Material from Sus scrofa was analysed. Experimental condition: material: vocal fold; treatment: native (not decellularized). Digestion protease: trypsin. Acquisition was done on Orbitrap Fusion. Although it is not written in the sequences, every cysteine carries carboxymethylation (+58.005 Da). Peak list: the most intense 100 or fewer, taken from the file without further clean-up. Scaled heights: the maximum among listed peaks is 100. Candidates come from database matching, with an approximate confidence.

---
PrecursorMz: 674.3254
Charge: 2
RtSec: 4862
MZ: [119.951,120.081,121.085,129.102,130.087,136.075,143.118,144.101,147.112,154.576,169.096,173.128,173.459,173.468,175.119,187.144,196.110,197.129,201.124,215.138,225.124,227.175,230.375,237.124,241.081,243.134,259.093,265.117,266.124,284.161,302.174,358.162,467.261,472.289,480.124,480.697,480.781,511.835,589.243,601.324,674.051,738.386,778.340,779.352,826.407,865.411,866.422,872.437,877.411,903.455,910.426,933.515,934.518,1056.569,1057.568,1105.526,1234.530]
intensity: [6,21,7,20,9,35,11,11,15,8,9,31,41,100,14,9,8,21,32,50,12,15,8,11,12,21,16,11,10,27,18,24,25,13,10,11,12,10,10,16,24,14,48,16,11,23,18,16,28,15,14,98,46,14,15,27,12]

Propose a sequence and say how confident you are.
{"LEDLVCDVVER": "98%"}

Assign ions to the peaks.
ion	m/z
y1 +R	175.119
y6	778.340
y7 +V	877.411
y9 +DL	1105.526
b2 +LE	243.134
b3 +D	358.162
b2-H2O	225.124
a2	215.138

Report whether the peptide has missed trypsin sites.
None present.

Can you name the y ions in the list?
y1, y6, y7 and y9.

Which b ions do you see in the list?
b2 and b3.